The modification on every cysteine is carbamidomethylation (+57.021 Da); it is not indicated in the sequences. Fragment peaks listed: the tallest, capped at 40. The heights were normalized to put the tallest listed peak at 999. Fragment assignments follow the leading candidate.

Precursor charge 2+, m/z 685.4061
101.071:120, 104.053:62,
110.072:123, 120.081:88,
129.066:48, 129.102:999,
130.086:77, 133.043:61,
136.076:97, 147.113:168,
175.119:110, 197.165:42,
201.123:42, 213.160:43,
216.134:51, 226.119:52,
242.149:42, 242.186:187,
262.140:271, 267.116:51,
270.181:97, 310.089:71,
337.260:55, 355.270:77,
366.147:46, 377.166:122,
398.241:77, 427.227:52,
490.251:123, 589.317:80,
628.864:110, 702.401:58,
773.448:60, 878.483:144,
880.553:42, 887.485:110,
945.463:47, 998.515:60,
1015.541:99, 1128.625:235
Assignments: y1 +K at 147.11 | y2 +D at 262.14 | y3 +D at 377.17 | y4 +I at 490.25 | y5 +V at 589.32 | y6 +L at 702.40 | y8 +NA at 887.49 | y9 +Q at 1015.54 | y10 +L at 1128.63 | y11(2+) +K at 628.86 | b2 +LK at 242.19 | b3 +L at 355.27 | b8 at 880.55 | y1-18 at 129.10 | y1-17 at 130.09 | y9-17 at 998.52 | b3-18 at 337.26 | internal LV at 213.16 | internal LQ at 242.15 | internal NALV at 398.24 | internal LQNA at 427.23 | immonium Q at 101.07
Likeliest peptide: LKLQNALVIDDK [very high, 99%]
Modified residues: none
Elemental formula: C61H108N16O19
Explained intensity: 71%
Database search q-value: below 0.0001
Source protein: Large ribosomal subunit protein uL4 (rplD, Q1D774)
Location: 147-158
Precursor neutral mass: 1368.798 Da

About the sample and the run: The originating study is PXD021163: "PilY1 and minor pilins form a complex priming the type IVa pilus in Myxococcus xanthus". Source organism: Myxococcus xanthus DK 1622. Sample details: strain: DK1622 derivative. The peptides come from proteins digested with trypsin. The instrument in this experiment was Q Exactive.